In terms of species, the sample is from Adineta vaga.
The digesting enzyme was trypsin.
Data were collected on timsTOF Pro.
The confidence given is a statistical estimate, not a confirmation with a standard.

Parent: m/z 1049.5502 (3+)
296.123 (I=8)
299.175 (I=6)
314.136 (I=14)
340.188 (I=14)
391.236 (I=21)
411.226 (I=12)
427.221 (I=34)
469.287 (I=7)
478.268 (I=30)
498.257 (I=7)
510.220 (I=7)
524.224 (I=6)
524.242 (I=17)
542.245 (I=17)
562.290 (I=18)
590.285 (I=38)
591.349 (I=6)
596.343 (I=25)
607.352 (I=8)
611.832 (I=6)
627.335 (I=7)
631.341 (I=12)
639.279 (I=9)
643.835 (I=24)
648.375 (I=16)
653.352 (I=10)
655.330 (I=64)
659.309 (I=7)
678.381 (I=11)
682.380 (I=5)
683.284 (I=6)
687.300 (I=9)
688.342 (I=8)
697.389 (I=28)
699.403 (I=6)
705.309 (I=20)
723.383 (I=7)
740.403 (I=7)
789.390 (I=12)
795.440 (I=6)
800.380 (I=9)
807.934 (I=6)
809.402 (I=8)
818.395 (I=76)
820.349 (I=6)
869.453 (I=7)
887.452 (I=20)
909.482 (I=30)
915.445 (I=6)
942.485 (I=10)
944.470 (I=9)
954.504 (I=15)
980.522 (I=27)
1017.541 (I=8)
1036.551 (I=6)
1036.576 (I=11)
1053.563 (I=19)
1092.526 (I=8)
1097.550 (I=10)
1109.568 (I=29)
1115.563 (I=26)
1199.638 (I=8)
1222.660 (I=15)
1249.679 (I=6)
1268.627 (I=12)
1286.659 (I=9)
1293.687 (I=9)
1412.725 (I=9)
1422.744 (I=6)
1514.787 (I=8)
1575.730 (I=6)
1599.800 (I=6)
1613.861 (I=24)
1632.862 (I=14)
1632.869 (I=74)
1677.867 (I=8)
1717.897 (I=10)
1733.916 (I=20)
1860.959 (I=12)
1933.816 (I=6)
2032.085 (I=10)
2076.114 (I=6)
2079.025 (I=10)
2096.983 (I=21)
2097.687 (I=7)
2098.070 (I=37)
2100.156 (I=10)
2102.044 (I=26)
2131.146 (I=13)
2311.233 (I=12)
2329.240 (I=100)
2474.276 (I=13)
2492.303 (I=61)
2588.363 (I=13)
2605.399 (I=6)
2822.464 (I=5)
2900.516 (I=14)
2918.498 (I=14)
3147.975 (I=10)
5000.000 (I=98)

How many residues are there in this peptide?
Length: 29 residues.

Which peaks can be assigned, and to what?
391.236 (y3 +PFK) | 478.268 (y4 +S) | 591.349 (y5 +L) | 648.375 (y6 +G) | 795.440 (y7 +F) | 909.482 (y8 +N) | 980.522 (y9 +A) | 1109.568 (y10 +E) | 1222.660 (y11 +I) | 611.832 (y11++) | 1293.687 (y12 +A) | 1422.744 (y13 +E) | 1632.862 (y15 +PL) | 1733.916 (y16 +T) | 2032.085 (y19 +GLQ) | 2131.146 (y20 +V) | 2329.240 (y22 +PT) | 2492.303 (y23 +Y) | 2605.399 (y24 +I) | 2918.498 (y27 +PSE) | 542.245 (b5) | 655.330 (b6 +I) | 818.395 (b7 +Y) | 915.445 (b8 +P) | 1115.563 (b10 +TV) | 1514.787 (b14) | 631.341 (y6-NH3) | 1092.526 (y10-NH3) | 807.934 (y15-H2O++) | 2311.233 (y22-H2O) | 2474.276 (y23-H2O) | 2588.363 (y24-NH3) | 2900.516 (y27-H2O) | 524.242 (b5-H2O) | 800.380 (b7-H2O) | 1097.550 (b10-H2O) | 627.335 (a6) | 887.452 (a8) | 296.123 (int. PSE-H2O) | 299.175 (int. GLQ) | 314.136 (int. PSE) | 340.188 (int. PLE) | 411.226 (int. PLEA) | 427.221 (int. IPSE) | 590.285 (int. PSEIY) | 596.343 (int. PTVGLQ) | 653.352 (int. PLEAIE)

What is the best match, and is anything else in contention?
DIPSEIYPTVGLQTPLEAIEANFGLSPFK
Estimated confidence: 0.99

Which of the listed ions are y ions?
y3, y4, y5, y6, y7, y8, y9, y10, y11, y12, y13, y15, y16, y19, y20, y22, y23, y24 and y27.

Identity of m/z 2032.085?
That peak, m/z 2032.085, is y19: the last 19 residues (GLQTPLEAIEANFGLSPFK), charge 1+.

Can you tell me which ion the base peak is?
Identity of m/z 2329.240: y22 - the last 22 residues (PTVGLQTPLEAIEANFGLSPFK), charge 1+.